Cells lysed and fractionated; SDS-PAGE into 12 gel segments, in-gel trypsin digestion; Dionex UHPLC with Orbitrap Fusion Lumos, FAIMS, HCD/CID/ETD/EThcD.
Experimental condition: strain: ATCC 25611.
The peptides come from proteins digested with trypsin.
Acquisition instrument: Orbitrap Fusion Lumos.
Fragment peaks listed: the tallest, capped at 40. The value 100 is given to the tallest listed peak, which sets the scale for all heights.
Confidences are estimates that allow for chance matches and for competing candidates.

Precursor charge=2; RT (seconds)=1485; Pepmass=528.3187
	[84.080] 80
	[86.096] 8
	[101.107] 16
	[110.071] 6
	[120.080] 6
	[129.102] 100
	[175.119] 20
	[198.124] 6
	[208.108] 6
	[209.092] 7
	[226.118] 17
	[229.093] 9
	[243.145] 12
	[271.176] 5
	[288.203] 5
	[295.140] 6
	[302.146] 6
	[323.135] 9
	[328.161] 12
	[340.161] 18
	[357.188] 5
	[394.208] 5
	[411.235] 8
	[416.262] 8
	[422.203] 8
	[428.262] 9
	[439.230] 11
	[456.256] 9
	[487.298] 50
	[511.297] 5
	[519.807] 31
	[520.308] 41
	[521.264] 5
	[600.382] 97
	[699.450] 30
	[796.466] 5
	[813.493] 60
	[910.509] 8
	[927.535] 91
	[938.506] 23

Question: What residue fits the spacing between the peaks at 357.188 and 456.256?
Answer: Gap 99.068: valine (V), residue mass 99.068.

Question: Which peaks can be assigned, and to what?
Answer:
y1 +R 175.119
y2 +L 288.203
y3 +Q 416.262
y4 +A 487.298
y5 +I 600.382
y6 +V 699.450
y7 +N 813.493
y8 +N 927.535
b2 +KN 243.145
b3 +N 357.188
b4 +V 456.256
y2-NH3 271.176
y7-NH3 796.466
y8-NH3 910.509
b2-NH3 226.118
b3-NH3 340.161
b4-NH3 439.230
a1 101.107
a4 428.262
prec-NH3^2 519.807
internal-NN 229.093
internal-NNV 328.161
immonium K-NH3 84.080
immonium L/I 86.096
prec-NH3^2 M+1 520.308

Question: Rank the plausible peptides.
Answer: {"KNNVIAQLR": 0.99}

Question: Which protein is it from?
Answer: Dihydrolipoyl dehydrogenase (lpdA, A0A2D3N8D9), residues 81 to 89; the same sequence is also encoded elsewhere (other genes: 2).

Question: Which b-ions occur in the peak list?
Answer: b2, b3 and b4.

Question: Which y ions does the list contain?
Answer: y1, y2, y3, y4, y5, y6, y7 and y8.